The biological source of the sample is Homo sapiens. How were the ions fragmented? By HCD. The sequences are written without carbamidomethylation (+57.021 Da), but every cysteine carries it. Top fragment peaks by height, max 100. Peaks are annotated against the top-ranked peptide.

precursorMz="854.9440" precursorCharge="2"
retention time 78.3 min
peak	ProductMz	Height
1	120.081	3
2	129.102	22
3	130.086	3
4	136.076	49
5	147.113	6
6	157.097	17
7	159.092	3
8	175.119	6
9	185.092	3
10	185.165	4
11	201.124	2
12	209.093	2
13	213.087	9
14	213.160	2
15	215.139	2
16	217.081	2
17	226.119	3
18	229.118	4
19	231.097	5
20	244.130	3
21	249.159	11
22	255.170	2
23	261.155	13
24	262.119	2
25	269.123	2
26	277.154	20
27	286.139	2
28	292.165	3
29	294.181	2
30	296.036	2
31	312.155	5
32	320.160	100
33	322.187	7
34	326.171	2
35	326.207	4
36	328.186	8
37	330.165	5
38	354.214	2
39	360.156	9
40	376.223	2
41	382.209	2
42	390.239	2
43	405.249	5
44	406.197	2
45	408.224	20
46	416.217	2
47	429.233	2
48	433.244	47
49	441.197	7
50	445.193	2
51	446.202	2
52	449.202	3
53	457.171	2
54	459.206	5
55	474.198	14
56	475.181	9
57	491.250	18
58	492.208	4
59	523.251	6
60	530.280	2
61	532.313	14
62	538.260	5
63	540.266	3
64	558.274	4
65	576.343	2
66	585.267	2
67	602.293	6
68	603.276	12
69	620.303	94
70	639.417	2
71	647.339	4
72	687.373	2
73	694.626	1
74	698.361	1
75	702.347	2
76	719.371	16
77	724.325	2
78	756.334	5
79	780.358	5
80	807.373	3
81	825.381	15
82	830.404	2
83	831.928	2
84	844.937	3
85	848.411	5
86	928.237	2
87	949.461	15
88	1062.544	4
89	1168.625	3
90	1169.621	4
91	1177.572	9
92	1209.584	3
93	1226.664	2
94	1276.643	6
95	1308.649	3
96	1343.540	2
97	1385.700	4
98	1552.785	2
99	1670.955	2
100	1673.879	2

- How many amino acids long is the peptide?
  It contains 14 residues.

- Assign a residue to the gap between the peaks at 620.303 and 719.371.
  The peaks are 99.068 apart, matching valine (V) with residue mass 99.068.

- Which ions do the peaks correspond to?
  120.081 Imm-F | 129.102 a1 | 130.086 y1-NH3 | 136.076 Imm-Y | 147.113 y1 | 157.097 b1 | 185.092 internal PD-CO | 185.165 internal LV-CO | 201.124 internal DI-CO | 213.087 internal PD | 213.160 internal LV | 215.139 internal IT | 229.118 internal DI | 231.097 internal TE | 244.130 y2-NH3 | 249.159 internal YL-CO | 261.155 y2 | 262.119 internal FN | 277.154 internal YL | 292.165 a2 | 312.155 internal VPD | 320.160 b2 | 326.171 internal EVP | 328.186 internal LVD | 330.165 internal DIT | 360.156 internal PDF | 376.223 internal YLV | 405.249 a3 | 408.224 y3 | 429.233 internal VDIT | 433.244 b3 | 441.197 internal EVPD | 459.206 internal DITE | 474.198 internal PDFN | 491.250 internal YLVD | 523.251 y4 | 532.313 b4 | 602.293 y5-H2O | 603.276 y5-NH3 | 620.303 y5 | 647.339 b5 | 702.347 y6-NH3 | 719.371 y6 | 830.404 y7-H2O | 848.411 y7 | 949.461 y8 | 1062.544 y9 | 1168.625 b10-H2O | 1169.621 b10-H2O isotope | 1177.572 y10 | 1276.643 y11 | 1552.785 y13

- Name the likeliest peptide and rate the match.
  [Carbamyl]-IYLVDITEVPDFNK, almost certain, 99%

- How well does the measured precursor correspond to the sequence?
  Taking 854.9433 as the calculated m/z, the error equals +0.9 ppm.

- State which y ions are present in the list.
  y1, y2, y3, y4, y5, y6, y7, y8, y9, y10, y11 and y13.

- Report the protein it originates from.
  Thioredoxin-like protein 4A (TXNL4A, P83876), residues 58 to 71.

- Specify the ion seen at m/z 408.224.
  The peak at m/z 408.224 is the ion y3, which here means the last 3 residues (FNK), charge 1+.